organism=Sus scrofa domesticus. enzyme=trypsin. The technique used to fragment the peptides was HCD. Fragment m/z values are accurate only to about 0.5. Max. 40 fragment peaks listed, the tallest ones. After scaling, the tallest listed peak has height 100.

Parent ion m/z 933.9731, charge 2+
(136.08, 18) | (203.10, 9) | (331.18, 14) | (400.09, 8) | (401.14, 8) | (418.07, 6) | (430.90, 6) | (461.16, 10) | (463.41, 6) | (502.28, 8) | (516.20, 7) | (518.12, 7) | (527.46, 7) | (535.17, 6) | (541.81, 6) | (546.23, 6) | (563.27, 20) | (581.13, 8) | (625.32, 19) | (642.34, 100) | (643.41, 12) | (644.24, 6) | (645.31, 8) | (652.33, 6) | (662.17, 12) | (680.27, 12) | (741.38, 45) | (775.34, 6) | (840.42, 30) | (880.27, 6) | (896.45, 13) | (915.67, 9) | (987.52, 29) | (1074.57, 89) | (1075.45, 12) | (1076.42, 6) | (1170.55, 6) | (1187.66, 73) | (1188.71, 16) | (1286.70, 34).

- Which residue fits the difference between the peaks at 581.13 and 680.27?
  The residue matching the gap of 99.14 is valine (V), residue mass 99.07.

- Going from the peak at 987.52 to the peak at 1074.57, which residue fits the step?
  Between the peaks lies a gap of 87.05, matching serine (S), for which the residue mass is 87.03.

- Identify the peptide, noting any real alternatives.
  SDQSYVISFVVPNQQR
How sure: very strong
Alternative assignments: nothing close

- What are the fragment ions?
  Imm-Y (136.08), b2 (203.10), b3 (331.18), b4-H2O (400.09), b4 (418.07), b5-H2O (563.27), b5 (581.13), y5-NH3 (625.32), y5 (642.34), y5 isotope (643.41), a6 (652.33), b6-H2O (662.17), b6 (680.27), y6 (741.38), b7-H2O (775.34), y7 (840.42), b8 (880.27), y8 (987.52), y9 (1074.57), y9 isotope (1075.45), y10-NH3 (1170.55), y10 (1187.66), y10 isotope (1188.71), y11 (1286.70)

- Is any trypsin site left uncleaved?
  It has none.

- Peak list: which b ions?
  b2, b3, b4, b5, b6 and b8.

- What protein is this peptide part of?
  long-chain-fatty-acid--CoA ligase (ACSL4, A0A0B8RW50), residues 566 to 581.